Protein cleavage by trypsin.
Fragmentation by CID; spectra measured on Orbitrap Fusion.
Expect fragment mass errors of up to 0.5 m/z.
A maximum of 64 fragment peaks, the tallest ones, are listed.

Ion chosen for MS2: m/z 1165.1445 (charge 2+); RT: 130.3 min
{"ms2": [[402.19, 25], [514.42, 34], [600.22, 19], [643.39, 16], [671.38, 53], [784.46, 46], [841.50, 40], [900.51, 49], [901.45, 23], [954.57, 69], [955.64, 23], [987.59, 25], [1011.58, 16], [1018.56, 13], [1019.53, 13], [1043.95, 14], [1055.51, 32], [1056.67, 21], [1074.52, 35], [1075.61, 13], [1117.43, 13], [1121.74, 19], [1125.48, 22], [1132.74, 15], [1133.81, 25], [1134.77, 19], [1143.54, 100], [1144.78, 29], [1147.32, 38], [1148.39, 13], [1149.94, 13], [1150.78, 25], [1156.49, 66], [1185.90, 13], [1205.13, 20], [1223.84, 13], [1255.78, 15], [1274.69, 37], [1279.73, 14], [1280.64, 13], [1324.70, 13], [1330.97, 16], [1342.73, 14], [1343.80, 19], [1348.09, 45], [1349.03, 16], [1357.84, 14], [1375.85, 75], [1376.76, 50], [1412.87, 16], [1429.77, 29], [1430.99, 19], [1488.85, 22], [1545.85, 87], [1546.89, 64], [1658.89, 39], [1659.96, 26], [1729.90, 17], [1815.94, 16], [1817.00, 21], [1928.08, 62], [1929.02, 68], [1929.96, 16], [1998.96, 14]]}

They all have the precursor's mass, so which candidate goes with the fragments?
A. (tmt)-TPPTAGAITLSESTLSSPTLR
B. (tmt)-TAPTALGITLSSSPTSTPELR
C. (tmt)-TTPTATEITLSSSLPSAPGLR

Candidate B, (tmt)-TAPTALGITLSSSPTSTPELR.

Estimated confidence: confident, 99%
Ion assignments:
- y15, 1545.85
- y13, 1375.85
- b8, 954.57
- y19+i, 1929.02
- parent-H2O^2, 1156.49
- y15+i, 1546.89
- y19, 1928.08
- b5, 671.38
- y13+i, 1376.76
- y8, 900.51
- b6, 784.46
- b7, 841.50
- y16, 1658.89
- y12, 1274.69
- y10, 1074.52
- y4, 514.42
- b9, 1055.51
- b13, 1429.77
- y16+i, 1659.96
- y9, 987.59
- b2, 402.19
- b10-H2O, 1150.78
- b8+i, 955.64
- y8+i, 901.45
- y14, 1488.85
- b9+i, 1056.67
- b17+i, 1817.00
- b4, 600.22
- y17, 1729.90
- a5, 643.39
- b17, 1815.94
- b11, 1255.78
- b12, 1342.73
- y20, 1998.96
- b12-H2O, 1324.70
- y10+i, 1075.61